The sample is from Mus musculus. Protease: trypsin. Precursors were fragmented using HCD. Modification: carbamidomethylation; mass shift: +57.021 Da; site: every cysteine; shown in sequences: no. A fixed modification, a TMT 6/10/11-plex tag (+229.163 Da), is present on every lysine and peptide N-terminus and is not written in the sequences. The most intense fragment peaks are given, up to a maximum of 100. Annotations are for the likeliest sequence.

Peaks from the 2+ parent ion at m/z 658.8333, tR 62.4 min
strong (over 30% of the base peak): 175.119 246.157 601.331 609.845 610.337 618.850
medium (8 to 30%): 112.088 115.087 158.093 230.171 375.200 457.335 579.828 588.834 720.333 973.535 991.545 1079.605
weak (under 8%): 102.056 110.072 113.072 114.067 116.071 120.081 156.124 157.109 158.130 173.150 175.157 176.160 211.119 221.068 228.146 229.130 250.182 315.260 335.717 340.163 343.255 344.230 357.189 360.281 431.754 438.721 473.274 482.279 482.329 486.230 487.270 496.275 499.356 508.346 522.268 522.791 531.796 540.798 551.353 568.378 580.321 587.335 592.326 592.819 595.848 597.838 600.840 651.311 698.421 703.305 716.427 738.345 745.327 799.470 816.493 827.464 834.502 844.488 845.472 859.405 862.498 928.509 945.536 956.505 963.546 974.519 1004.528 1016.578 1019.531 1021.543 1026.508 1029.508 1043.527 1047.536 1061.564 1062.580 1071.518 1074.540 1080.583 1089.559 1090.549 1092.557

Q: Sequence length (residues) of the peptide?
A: 8 residues.

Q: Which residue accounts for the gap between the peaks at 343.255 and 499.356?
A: The match is arginine (R): gap 156.101, residue mass 156.101.

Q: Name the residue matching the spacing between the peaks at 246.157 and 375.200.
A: Gap: 129.043 | Match: glutamate (E) | Residue mass: 129.043

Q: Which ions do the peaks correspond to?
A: immonium E = 102.056; immonium R-NH3 = 112.088; immonium F = 120.081; y1-H2O+ = 157.109; y1-NH3+ = 158.093; y1+ = 175.119; y2-H2O+ = 228.146; y2-NH3+ = 229.130; intact tag = 230.171; y2+ = 246.157; a1+ = 315.260; b1+ = 343.255; y3-H2O+ = 357.189; y3+ = 375.200; y7-H3PO4++ = 438.721; b2-NH3+ = 482.329; y4-H2O+ = 486.230; b6-H3PO4++ = 487.270; b2+ = 499.356; b7-H3PO4++ = 522.791; b3-H3PO4+ = 568.378; prec-H3PO4++ = 609.845; y5+ = 651.311; y6-H3PO4+ = 720.333; b5-H3PO4+ = 844.488; b6-H3PO4+ = 973.535; b6+ = 1071.518

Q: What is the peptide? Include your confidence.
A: IRS[Phospho]FEEAR
Conf.: 99%
Alternative assignments: none close

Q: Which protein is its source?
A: Serine/threonine-protein phosphatase 2B catalytic subunit gamma isoform (Ppp3cc, P48455), residues 460 to 467.

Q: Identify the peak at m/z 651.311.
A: Peak at m/z 651.311, assigned y5+: the last 5 residues (FEEAR), charge 1+.